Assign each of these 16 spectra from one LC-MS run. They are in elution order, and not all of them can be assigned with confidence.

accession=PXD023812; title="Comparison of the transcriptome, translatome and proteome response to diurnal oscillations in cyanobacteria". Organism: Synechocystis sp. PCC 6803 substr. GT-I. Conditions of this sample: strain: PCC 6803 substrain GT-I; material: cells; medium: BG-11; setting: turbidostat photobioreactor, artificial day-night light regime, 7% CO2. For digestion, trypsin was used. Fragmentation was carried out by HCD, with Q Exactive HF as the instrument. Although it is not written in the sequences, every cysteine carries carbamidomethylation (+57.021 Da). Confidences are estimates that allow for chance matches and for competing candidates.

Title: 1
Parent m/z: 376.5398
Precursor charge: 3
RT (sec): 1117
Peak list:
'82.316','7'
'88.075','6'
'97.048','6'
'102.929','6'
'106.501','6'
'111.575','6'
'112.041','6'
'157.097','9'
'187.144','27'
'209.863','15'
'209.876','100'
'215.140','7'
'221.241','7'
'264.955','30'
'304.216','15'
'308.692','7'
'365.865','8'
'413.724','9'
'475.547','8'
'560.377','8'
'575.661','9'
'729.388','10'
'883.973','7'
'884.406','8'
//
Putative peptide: TISPPEREAK (highly likely, 90%)
Calculated mass: 1126.5982 Da
Precursor mass error: -0.6 ppm
Bond coverage: 3 of 9
Labelled peaks:
y6 729.388
y7²⁺ 413.724
b2 215.140
a2 187.144

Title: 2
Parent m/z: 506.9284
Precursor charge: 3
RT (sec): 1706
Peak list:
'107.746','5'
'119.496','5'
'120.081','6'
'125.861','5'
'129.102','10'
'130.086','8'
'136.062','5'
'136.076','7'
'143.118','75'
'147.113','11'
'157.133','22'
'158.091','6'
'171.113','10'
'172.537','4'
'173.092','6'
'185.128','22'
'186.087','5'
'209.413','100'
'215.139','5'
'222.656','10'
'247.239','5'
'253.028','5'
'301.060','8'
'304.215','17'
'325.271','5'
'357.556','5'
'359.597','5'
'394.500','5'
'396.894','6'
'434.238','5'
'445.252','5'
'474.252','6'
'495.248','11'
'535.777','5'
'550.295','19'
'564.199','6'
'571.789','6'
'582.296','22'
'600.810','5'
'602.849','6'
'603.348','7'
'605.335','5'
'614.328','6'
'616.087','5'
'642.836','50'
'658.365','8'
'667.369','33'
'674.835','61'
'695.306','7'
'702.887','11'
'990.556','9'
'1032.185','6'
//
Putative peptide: GLGQM(ox)QSIEDLRR (highly likely, 90%)
Calculated mass: 1517.7620 Da
Precursor mass error: +0.9 ppm
Bond coverage: 3 of 12
Labelled peaks:
y3²⁺ 222.656
y9²⁺ 582.296
y11²⁺ 674.835
b2 171.113
y1-NH3 158.091
y9-CH4SO²⁺ 550.295
y11-CH4SO²⁺ 642.836
a2 143.118

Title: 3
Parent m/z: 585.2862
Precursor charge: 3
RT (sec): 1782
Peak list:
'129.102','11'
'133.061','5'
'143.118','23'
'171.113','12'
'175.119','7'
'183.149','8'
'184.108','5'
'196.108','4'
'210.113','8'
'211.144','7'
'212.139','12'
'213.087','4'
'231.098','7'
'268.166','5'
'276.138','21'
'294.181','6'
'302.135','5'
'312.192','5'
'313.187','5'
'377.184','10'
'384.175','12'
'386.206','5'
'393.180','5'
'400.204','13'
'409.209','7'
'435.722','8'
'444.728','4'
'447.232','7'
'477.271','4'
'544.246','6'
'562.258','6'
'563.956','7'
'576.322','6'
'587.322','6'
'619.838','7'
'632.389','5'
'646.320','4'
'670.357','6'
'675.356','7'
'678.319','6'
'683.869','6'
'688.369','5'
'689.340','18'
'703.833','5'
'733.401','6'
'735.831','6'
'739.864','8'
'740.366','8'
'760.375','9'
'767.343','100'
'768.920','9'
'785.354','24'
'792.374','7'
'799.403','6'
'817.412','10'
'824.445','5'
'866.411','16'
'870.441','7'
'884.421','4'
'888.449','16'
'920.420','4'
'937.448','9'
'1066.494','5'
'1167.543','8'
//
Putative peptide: AVLDSM(ox)ELQM(ox)TAERK (about even, 60%)
Labelled peaks:
y11²⁺ 678.319
y12²⁺ 735.831
y13²⁺ 792.374
b2 171.113
y1-H2O 129.102
y5-NH3 587.322
y11-CH4SO²⁺ 646.320
y12-CH4SO²⁺ 703.833
y13-CH4SO²⁺ 760.375
a2 143.118
parent-CH4SO³⁺ 563.956

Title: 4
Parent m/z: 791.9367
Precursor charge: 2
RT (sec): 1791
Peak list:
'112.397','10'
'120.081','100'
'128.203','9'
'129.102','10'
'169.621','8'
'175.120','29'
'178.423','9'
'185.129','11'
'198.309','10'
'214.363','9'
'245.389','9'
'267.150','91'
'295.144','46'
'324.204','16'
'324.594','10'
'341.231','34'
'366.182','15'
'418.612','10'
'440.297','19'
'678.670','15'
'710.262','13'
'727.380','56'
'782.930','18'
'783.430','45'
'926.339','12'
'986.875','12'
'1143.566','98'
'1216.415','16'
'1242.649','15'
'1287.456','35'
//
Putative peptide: AIRVPGGNETISNVR (highly likely, 90%)
Calculated mass: 1581.8587 Da
Precursor mass error: +0.1 ppm
Bond coverage: 4 of 14
Labelled peaks:
y1 175.120
y11 1143.566
y12 1242.649
b2 185.129
b3 341.231
b4 440.297
b3-NH3 324.204
parent-H2O²⁺ 782.930
parent-NH3²⁺ 783.430

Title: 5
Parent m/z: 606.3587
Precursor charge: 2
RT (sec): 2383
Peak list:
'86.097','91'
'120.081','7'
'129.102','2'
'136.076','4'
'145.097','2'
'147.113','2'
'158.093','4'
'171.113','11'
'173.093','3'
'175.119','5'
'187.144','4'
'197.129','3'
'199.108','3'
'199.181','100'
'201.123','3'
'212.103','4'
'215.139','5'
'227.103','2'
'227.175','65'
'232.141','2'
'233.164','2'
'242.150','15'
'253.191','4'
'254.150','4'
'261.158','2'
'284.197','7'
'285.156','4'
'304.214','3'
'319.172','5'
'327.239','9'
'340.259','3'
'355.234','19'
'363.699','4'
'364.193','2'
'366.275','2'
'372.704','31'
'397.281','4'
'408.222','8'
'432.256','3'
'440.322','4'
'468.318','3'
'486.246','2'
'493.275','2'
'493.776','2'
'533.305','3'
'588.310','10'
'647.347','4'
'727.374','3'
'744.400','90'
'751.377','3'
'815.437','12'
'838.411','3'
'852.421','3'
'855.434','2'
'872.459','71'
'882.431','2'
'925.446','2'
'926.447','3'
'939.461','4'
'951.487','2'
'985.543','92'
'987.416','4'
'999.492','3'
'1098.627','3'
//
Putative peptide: IILGAPNTLSGR (almost certain, 99%)
Calculated mass: 1210.7034 Da
Precursor mass error: -0.4 ppm
Bond coverage: 11 of 11
Labelled peaks:
y1 175.119
y2 232.141
y3 319.172
y4 432.256
y5 533.305
y6 647.347
y7 744.400
y7²⁺ 372.704
y8 815.437
y8²⁺ 408.222
y9 872.459
y10 985.543
y10²⁺ 493.275
y11 1098.627
b2 227.175
b3 340.259
b4 397.281
b5 468.318
y1-NH3 158.093
y7-NH3 727.374
y7-H2O²⁺ 363.699
y7-NH3²⁺ 364.193
y9-NH3 855.434
a2 199.181
a5 440.322
internal LG 171.113
internal TL-CO 187.144
internal TL-H2O 197.129
internal LS 201.123
internal PN 212.103
internal TL 215.139
internal LGA 242.150
internal ILG 284.197
internal ILGA 355.234
immonium L/I 86.097
y10²⁺+i 493.776

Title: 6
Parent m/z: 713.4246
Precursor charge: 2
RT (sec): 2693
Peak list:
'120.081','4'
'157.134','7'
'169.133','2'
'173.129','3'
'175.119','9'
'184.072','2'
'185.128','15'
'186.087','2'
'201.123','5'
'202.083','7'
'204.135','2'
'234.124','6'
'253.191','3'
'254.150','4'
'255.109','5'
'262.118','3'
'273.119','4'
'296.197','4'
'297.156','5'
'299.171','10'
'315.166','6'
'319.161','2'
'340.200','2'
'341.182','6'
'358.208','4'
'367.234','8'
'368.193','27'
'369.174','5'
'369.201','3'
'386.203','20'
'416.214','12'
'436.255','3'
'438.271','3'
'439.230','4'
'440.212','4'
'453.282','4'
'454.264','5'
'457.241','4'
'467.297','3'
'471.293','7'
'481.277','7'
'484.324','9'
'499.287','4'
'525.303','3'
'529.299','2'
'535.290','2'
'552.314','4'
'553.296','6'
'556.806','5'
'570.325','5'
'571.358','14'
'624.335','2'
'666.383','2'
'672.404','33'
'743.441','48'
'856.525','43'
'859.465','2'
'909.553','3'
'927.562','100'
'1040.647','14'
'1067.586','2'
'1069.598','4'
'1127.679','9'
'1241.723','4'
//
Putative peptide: IANSIALATSPIVR (almost certain, 99%)
Calculated mass: 1424.8351 Da
Precursor mass error: -0.3 ppm
Bond coverage: 10 of 13
Labelled peaks:
y1 175.119
y4 484.324
y5 571.358
y6 672.404
y7 743.441
y8 856.525
y9 927.562
y10 1040.647
y11 1127.679
y12 1241.723
b2 185.128
b3 299.171
b4 386.203
b5 499.287
b6 570.325
y4-NH3 467.297
y9-H2O 909.553
b4-H2O 368.193
b4-NH3 369.174
b5-H2O 481.277
b6-H2O 552.314
b6-NH3 553.296
b7-NH3 666.383
a2 157.134
a4 358.208
a5 471.293
internal SI-CO 173.129
internal NS-H2O 184.072
internal AN 186.087
internal SI 201.123
internal NS 202.083
internal ANS-H2O 255.109
internal ANS 273.119
internal NSI-H2O 297.156
internal NSI 315.166

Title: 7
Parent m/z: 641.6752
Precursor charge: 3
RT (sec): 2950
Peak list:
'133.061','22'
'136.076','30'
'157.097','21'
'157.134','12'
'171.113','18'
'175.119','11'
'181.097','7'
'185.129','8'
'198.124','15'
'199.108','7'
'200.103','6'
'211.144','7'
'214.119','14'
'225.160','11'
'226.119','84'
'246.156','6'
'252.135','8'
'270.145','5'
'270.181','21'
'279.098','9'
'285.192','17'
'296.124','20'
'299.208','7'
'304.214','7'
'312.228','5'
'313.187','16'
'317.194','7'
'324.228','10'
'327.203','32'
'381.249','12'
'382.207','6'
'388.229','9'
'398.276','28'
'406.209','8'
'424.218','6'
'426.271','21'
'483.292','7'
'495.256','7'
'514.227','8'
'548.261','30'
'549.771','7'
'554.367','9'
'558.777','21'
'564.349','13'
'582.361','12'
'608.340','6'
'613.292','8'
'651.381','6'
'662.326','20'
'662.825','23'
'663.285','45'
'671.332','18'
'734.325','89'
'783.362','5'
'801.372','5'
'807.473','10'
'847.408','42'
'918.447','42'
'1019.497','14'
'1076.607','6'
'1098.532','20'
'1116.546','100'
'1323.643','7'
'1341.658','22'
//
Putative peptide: GVLGVGVPQPTAIADCAAAR (almost certain, 99%)
Calculated mass: 1922.0044 Da
Precursor mass error: -0.3 ppm
Bond coverage: 17 of 19
Labelled peaks:
y1 175.119
y2 246.156
y3 317.194
y4 388.229
y5 548.261
y6 663.285
y7 734.325
y8 847.408
y9 918.447
y10 1019.497
y11 1116.546
y11²⁺ 558.777
y13 1341.658
y13²⁺ 671.332
b2 157.097
b3 270.181
b4 327.203
b5 426.271
b6 483.292
b7 582.361
b9 807.473
b12 1076.607
y11-H2O 1098.532
y11-H2O²⁺ 549.771
y13-H2O 1323.643
y13-H2O²⁺ 662.326
y13-NH3²⁺ 662.825
b7-H2O 564.349
a4 299.208
a5 398.276
a7 554.367
internal AI-CO 157.134
internal LG 171.113
internal PT-H2O 181.097
internal AI 185.129
internal PQ-CO 198.124
internal PT 199.108
internal GVG 214.119
internal PQ 226.119
internal PTA-H2O 252.135
internal PTA 270.145
internal GVGV 313.187
internal GVPQ 382.207
internal PQPT 424.218
internal PQPTA 495.256
internal PQPTAI 608.340

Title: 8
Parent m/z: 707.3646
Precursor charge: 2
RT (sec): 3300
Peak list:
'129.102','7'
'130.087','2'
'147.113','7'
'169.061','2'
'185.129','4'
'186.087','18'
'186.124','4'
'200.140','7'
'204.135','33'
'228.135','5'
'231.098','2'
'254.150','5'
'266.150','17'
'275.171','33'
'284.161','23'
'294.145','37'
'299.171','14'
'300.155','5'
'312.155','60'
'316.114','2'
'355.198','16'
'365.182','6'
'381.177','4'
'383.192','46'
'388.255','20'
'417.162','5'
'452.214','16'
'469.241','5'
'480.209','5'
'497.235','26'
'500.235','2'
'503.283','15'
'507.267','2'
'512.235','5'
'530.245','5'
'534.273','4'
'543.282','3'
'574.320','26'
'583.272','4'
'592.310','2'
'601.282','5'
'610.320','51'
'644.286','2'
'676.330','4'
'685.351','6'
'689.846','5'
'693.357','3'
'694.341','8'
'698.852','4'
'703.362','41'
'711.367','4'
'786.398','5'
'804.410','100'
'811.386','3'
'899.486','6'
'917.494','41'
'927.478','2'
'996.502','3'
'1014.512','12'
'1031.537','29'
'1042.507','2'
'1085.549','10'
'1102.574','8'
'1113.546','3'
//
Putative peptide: (pyro)-QSIANLTEADLAGK (almost certain, 99%)
Calculated mass: 1412.7147 Da
Precursor mass error: -0.1 ppm
Bond coverage: 11 of 13
Labelled peaks:
y1 147.113
y2 204.135
y3 275.171
y4 388.255
y5 503.283
y6 574.320
y7 703.362
y8 804.410
y9 917.494
y10 1031.537
y11 1102.574
b3 312.155
b4 383.192
b5 497.235
b6 610.320
b7 711.367
y1-H2O 129.102
y1-NH3 130.087
y2-H2O 186.124
y7-H2O 685.351
y8-H2O 786.398
y9-H2O 899.486
y10-NH3 1014.512
y10-H2O²⁺ 507.267
y11-NH3 1085.549
y11-NH3²⁺ 543.282
b3-H2O 294.145
b4-H2O 365.182
b5-NH3 480.209
b6-H2O 592.310
b7-H2O 693.357
b7-NH3 694.341
a3 284.161
a4 355.198
a5 469.241
parent-NH3²⁺ 698.852
internal IA 185.129
internal AN 186.087
internal NL-CO 200.140
internal NL 228.135
internal TE 231.098
internal IAN 299.171
internal ADL 300.155
internal EAD 316.114
internal TEAD 417.162

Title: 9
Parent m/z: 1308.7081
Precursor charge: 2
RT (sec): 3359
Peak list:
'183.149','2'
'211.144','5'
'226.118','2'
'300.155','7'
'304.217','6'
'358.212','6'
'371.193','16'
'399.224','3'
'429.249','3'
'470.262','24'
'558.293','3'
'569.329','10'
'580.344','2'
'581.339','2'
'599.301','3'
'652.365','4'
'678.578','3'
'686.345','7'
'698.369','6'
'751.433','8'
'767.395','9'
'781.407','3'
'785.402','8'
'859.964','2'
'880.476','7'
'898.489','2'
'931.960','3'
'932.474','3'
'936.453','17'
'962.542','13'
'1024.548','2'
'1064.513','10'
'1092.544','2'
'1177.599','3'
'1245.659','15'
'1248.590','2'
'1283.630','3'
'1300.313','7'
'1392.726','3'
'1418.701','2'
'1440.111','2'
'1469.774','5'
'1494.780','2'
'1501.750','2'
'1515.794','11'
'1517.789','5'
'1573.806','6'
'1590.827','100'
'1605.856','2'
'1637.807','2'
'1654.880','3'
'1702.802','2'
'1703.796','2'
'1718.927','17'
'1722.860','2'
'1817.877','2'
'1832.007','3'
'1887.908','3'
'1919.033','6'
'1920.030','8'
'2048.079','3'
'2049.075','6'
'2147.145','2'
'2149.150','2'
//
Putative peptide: AVEAVVESLKPTFPADVQIAQTFR (highly likely, 90%)
Calculated mass: 2615.3959 Da
Precursor mass error: +2.2 ppm
Bond coverage: 11 of 23
Labelled peaks:
y8 962.542
y11 1245.659
y12 1392.726
y14 1590.827
y15 1718.927
y15²⁺ 859.964
y16 1832.007
y17 1919.033
y18 2048.079
y18²⁺ 1024.548
y19 2147.145
b3 300.155
b4 371.193
b5 470.262
b6 569.329
b7 698.369
b8 785.402
b9 898.489
b16 1654.880
y14-NH3 1573.806
b8-H2O 767.395
b9-H2O 880.476
b20-NH3 2049.075
internal VEAV 399.224
y17+i 1920.030

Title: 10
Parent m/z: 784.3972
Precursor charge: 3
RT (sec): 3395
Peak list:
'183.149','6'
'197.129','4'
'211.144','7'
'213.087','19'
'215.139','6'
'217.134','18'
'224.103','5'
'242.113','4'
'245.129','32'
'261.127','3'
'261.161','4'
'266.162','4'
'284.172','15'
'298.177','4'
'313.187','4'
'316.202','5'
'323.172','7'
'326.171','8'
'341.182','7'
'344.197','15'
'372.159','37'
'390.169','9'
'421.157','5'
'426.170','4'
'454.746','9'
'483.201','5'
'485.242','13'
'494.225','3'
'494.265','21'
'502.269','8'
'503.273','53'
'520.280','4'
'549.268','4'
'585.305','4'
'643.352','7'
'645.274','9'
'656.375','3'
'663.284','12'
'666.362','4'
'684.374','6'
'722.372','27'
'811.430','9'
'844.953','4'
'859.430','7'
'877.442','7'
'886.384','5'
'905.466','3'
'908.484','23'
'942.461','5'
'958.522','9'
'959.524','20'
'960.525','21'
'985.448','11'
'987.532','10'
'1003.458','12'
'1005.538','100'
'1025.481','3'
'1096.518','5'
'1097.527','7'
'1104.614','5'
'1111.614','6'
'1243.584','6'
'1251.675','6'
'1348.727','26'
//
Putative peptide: EIM(ox)LCPGSVPFVPPGIEIDHK (highly likely, 90%)
Calculated mass: 2350.1701 Da
Precursor mass error: -0.2 ppm
Bond coverage: 9 of 20
Labelled peaks:
y2 284.172
y7 811.430
y8 908.484
y8²⁺ 454.746
y9 1005.538
y9²⁺ 503.273
y10 1104.614
y11 1251.675
y12 1348.727
y16²⁺ 844.953
b3 390.169
b5 663.284
b9 1003.458
y2-H2O 266.162
y9-H2O 987.532
b3-CH4SO 326.171
b3-H2O 372.159
b4-H2O 485.242
b5-H2O 645.274
b8-H2O 886.384
b9-H2O 985.448
a2 215.139
internal VP 197.129
internal PF-CO 217.134
internal PGS-H2O 224.103
internal PGS 242.113
internal PF 245.129
internal IM(ox) 261.127
internal PGSV 341.182
internal VPF 344.197
internal M(ox)LC 421.157
internal PGSVPF 585.305

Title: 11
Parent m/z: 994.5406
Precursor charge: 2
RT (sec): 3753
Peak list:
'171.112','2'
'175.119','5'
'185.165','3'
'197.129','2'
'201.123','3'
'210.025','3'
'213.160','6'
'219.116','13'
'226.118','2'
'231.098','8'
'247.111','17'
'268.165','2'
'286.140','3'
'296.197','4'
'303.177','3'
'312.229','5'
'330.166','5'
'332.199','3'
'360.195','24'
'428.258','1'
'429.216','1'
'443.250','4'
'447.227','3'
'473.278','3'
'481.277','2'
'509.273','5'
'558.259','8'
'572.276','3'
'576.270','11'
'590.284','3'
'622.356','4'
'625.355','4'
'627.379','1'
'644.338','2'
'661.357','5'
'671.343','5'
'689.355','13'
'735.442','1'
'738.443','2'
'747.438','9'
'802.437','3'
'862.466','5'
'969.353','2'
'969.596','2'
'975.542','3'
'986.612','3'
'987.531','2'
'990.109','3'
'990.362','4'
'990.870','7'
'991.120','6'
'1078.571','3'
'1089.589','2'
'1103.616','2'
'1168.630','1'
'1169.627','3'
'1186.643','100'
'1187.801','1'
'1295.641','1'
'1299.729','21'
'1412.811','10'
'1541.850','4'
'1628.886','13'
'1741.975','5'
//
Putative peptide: M(ox)VISELLPNLDSGLTTLR (almost certain, 99%)
Calculated mass: 1987.0660 Da
Precursor mass error: +0.3 ppm
Bond coverage: 11 of 17
Labelled peaks:
y1 175.119
y7 747.438
y8 862.466
y9 975.542
y10 1089.589
y11 1186.643
y12 1299.729
y13 1412.811
y14 1541.850
y15 1628.886
y16 1741.975
b2 247.111
b3 360.195
b4 447.227
b5 576.270
b6 689.355
b7 802.437
y11-H2O 1168.630
y11-NH3 1169.627
b3-CH4SO 296.197
b4-H2O 429.216
b5-H2O 558.259
b6-CH4SO 625.355
b6-H2O 671.343
b7-CH4SO 738.443
a2 219.116
a3 332.199
a6 661.357
internal GL 171.112
internal VI-CO 185.165
internal IS 201.123
internal VI 213.160
internal ISE 330.166
internal ISEL 443.250

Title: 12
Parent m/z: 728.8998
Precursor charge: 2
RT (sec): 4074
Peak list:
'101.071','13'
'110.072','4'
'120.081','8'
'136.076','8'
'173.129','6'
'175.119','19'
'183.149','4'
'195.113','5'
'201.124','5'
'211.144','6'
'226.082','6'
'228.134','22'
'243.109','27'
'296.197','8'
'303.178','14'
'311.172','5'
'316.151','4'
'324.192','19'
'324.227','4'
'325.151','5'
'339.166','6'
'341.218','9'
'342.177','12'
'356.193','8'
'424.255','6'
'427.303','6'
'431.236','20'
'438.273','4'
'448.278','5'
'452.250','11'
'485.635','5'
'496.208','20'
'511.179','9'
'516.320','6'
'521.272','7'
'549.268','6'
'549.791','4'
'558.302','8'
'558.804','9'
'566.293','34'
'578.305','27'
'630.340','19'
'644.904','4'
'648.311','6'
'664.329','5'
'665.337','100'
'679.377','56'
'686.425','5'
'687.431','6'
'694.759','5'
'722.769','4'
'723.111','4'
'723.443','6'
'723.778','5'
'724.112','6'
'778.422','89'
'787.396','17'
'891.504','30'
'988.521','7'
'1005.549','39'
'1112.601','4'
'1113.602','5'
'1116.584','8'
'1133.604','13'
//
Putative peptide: (pyro)-QLVQNLLSFQQR (almost certain, 99%)
Calculated mass: 1455.7834 Da
Precursor mass error: +1.1 ppm
Bond coverage: 9 of 11
Labelled peaks:
y1 175.119
y2 303.178
y3 431.236
y4 578.305
y5 665.337
y6 778.422
y7 891.504
y8 1005.549
y9 1133.604
b3 324.192
b4 452.250
b5 566.293
b6 679.377
y5-NH3 648.311
y8-NH3 988.521
y9-NH3 1116.584
y9-H2O²⁺ 558.302
b5-NH3 549.268
a3 296.197
a4 424.255
internal LS-CO 173.129
internal LS 201.124
internal VQ 228.134
internal QN 243.109
internal LVQ 341.218
internal VQN 342.177
internal QNL 356.193
immonium Q 101.071
immonium F 120.081
y9-H2O²⁺+i 558.804

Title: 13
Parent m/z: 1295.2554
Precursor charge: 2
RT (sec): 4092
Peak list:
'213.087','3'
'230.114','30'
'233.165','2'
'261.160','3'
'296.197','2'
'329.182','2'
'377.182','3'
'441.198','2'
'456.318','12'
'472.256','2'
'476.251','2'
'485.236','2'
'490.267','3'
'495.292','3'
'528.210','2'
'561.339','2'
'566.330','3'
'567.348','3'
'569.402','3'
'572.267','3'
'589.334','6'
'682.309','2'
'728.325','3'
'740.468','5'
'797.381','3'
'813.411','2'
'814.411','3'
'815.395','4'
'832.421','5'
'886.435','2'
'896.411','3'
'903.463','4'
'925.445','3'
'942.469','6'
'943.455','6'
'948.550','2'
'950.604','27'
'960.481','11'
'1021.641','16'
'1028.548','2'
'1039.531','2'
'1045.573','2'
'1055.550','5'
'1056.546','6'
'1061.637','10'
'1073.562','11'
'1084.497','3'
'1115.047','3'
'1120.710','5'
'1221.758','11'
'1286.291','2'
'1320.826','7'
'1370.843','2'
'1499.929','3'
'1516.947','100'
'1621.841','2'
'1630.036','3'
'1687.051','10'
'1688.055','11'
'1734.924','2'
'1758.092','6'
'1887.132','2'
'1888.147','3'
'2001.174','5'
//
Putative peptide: LFTQVNEAGIPVVTVAPLGNLPVIK (almost certain, 99%)
Calculated mass: 2588.4942 Da
Precursor mass error: +0.8 ppm
Bond coverage: 16 of 24
Labelled peaks:
y4 456.318
y5 569.402
y7 740.468
y9 950.604
y10 1021.641
y11 1120.710
y12 1221.758
y13 1320.826
y15 1516.947
y16 1630.036
y17 1687.051
y18 1758.092
y19 1887.132
y20 2001.174
b2 261.160
b4 490.267
b5 589.334
b7 832.421
b8 903.463
b9 960.481
b10 1073.562
y15-NH3 1499.929
b4-H2O 472.256
b7-H2O 814.411
b7-NH3 815.395
b8-NH3 886.435
b9-H2O 942.469
b9-NH3 943.455
b10-H2O 1055.550
b10-NH3 1056.546
a2 233.165
a5 561.339
a10 1045.573
internal TQ 230.114
internal PVV 296.197
internal TQV 329.182
internal FTQ 377.182
internal FTQV 476.251
internal PLGNL 495.292
internal PVVTVA 567.348
y17+i 1688.055
y19+i 1888.147

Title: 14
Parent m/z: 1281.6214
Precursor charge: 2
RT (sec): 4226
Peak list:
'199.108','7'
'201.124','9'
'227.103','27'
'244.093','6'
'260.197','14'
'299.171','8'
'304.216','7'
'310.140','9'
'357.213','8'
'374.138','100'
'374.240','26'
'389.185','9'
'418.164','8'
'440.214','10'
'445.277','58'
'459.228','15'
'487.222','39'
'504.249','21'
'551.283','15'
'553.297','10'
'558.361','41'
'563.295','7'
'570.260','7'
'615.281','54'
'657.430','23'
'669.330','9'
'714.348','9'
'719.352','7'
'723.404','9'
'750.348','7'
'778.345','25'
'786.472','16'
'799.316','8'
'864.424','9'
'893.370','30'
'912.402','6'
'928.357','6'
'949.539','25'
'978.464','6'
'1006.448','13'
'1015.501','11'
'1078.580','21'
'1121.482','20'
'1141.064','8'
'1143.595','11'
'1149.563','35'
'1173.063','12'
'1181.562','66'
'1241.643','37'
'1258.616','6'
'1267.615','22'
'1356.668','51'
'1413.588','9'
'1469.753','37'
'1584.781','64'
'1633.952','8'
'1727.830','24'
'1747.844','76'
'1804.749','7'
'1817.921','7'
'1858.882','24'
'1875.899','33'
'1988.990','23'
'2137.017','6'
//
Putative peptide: TVPEM(ox)LQYDLDYEYEVIANLK (almost certain, 99%)
Calculated mass: 2561.2247 Da
Precursor mass error: +1.4 ppm
Bond coverage: 16 of 20
Labelled peaks:
y2 260.197
y3 374.240
y4 445.277
y5 558.361
y6 657.430
y7 786.472
y8 949.539
y9 1078.580
y10 1241.643
y11 1356.668
y12 1469.753
y13 1584.781
y14 1747.844
y15 1875.899
y16 1988.990
y19²⁺ 1181.562
b2 201.124
b8 978.464
y3-NH3 357.213
y15-NH3 1858.882
y19-CH4SO²⁺ 1149.563
b6-H2O 669.330
internal PE-CO 199.108
internal PE 227.103
internal IAN 299.171
internal PEM(ox) 374.138
internal M(ox)LQ 389.185
internal PEM(ox)L 487.222
internal PEM(ox)LQ 615.281
internal PEM(ox)LQY 778.345

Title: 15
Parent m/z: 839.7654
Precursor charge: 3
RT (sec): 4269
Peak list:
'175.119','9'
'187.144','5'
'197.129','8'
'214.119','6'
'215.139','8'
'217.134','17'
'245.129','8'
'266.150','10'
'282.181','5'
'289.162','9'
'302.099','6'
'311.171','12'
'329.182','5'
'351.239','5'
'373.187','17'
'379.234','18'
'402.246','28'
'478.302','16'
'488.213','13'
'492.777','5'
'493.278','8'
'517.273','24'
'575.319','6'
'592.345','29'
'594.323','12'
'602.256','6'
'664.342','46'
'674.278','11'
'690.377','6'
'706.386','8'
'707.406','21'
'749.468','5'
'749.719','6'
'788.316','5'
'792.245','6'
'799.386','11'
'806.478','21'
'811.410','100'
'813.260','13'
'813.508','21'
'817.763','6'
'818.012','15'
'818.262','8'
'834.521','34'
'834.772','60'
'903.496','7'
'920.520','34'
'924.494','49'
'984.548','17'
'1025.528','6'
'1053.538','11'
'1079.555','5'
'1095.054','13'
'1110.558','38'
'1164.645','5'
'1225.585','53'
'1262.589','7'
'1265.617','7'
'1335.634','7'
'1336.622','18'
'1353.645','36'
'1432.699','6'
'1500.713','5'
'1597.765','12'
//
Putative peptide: ITNPPAIVNPFQDGEIFFDLNR (almost certain, 99%)
Calculated mass: 2516.2700 Da
Precursor mass error: +1.7 ppm
Bond coverage: 18 of 21
Labelled peaks:
y1 175.119
y2 289.162
y3 402.246
y4 517.273
y5 664.342
y6 811.410
y7 924.494
y8 1053.538
y9 1110.558
y10 1225.585
y11 1353.645
y12 1500.713
y13 1597.765
y13²⁺ 799.386
y19²⁺ 1095.054
b2 215.139
b3 329.182
b6 594.323
b7 707.406
b8 806.478
b9 920.520
b11 1164.645
y11-H2O 1335.634
y11-NH3 1336.622
b2-H2O 197.129
b3-H2O 311.171
b7-NH3 690.377
b9-NH3 903.496
a2 187.144
internal VN 214.119
internal PF-CO 217.134
internal PF 245.129
internal PPA 266.150
internal PAI 282.181
internal DGE 302.099
internal PFQ 373.187
internal PPAI 379.234
internal PPAIV 478.302
internal PFQD 488.213
internal PPAIVN 592.345
internal PFQDGE 674.278

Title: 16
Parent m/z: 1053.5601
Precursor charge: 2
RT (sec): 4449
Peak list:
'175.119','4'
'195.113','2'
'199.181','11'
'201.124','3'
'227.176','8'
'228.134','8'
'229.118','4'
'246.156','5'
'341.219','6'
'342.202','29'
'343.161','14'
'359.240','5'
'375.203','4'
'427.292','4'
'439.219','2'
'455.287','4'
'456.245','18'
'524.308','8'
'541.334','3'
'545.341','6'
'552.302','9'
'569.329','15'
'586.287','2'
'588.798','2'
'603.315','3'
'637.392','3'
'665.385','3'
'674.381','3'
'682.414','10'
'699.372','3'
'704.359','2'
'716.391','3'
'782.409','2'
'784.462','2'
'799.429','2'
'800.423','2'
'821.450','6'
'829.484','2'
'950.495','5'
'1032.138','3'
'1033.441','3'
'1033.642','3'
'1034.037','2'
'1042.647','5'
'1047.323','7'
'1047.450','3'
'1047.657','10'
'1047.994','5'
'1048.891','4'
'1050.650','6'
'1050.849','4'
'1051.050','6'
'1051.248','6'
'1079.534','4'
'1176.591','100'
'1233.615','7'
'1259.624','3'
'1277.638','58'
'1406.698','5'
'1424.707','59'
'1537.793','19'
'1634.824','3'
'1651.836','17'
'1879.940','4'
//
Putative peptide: LIDLNLFTPEEFESVIAR (almost certain, 99%)
Calculated mass: 2105.1045 Da
Precursor mass error: +0.6 ppm
Bond coverage: 15 of 17
Labelled peaks:
y1 175.119
y2 246.156
y3 359.240
y5 545.341
y6 674.381
y7 821.450
y8 950.495
y9 1079.534
y10 1176.591
y10²⁺ 588.798
y11 1277.638
y12 1424.707
y13 1537.793
y14 1651.836
y16 1879.940
b2 227.176
b3 342.202
b4 455.287
b5 569.329
b6 682.414
b7 829.484
y11-H2O 1259.624
y12-H2O 1406.698
b5-NH3 552.302
b6-NH3 665.385
a2 199.181
a4 427.292
a5 541.334
internal ID-CO 201.124
internal LN 228.134
internal ID 229.118
internal LNL 341.219
internal DLN 343.161
internal NLF 375.203
internal IDLN 456.245